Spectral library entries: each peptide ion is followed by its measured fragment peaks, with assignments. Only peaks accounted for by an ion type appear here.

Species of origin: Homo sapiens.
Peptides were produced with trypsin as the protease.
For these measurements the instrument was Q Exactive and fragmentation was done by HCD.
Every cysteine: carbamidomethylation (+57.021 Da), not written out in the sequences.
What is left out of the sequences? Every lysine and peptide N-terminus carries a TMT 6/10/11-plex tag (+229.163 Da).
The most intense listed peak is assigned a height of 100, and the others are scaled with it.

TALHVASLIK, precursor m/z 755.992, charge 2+
<pre>
110.072:40 (Imm-H)
230.170:100 (tag ion)
251.151:4 (int. LH)
303.223:8 (a1)
322.188:4 (int. ALH)
331.219:25 (b1)
374.261:11 (a2)
376.276:55 (y1)
384.246:5 (b2-H2O)
402.255:56 (b2)
446.268:6 (b7-H2O^2)
487.345:14 (a3)
489.360:26 (y2)
515.339:64 (b3)
602.445:13 (y3)
624.406:20 (a4)
652.399:63 (b4)
689.477:29 (y4)
746.981:7 (prec-H2O^2)
751.466:28 (b5)
760.514:58 (y5)
822.505:19 (b6)
859.581:30 (y6)
891.524:11 (b7-H2O)
909.537:10 (b7)
996.643:24 (y7)
1004.612:9 (b8-H2O)
1022.619:8 (b8)
1109.722:7 (y8)
1135.705:8 (b9)
1180.755:6 (y9)
</pre>
Posterior probability: 0.99

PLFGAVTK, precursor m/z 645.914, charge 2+
<pre>
120.081:5 (Imm-F)
230.170:100 (tag ion)
376.276:18 (y1)
412.312:11 (a2)
440.307:19 (b2)
477.324:19 (y2)
559.381:6 (a3)
576.394:9 (y3)
587.378:11 (b3)
687.442:5 (a5)
704.451:21 (y5)
715.436:15 (b5)
814.503:10 (b6)
851.518:17 (y6)
915.546:4 (b7)
964.602:6 (y7)
</pre>
Posterior probability: 0.99

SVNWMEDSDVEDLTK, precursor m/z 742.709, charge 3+
<pre>
102.055:28 (Imm-E)
104.053:20 (Imm-M)
159.092:14 (Imm-W)
230.171:63 (tag ion)
376.277:100 (y1)
416.272:10 (b2)
477.325:54 (y2)
530.318:34 (b3)
590.410:23 (y3)
688.408:13 (y4-NH3)
705.437:25 (y4)
716.393:53 (b4)
816.468:8 (y5-H2O)
834.481:23 (y5)
847.435:26 (b5)
976.478:14 (b6)
1091.506:11 (b7)
1293.562:19 (b9)
</pre>
Posterior probability: 0.99

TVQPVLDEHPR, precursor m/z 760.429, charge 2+
<pre>
101.072:4 (Imm-Q)
110.072:21 (Imm-H)
158.094:4 (y1-NH3)
175.119:21 (y1)
230.171:100 (tag ion)
255.146:12 (y2-NH3)
272.174:12 (y2)
303.225:4 (a1)
331.218:25 (b1)
409.233:16 (y3)
430.291:16 (b2)
530.358:3 (a3)
538.273:37 (y4)
558.345:30 (b3)
673.377:29 (b10^2)
751.421:6 (prec-H2O^2)
751.926:10 (prec-NH3^2)
754.468:4 (b5)
962.504:27 (y8)
982.571:15 (b7)
1072.546:13 (y9-H2O)
1090.562:6 (y9)
1091.555:6 (y9 isotope)
1111.607:13 (b8)
1189.651:7 (y10)
</pre>
Posterior probability: 0.99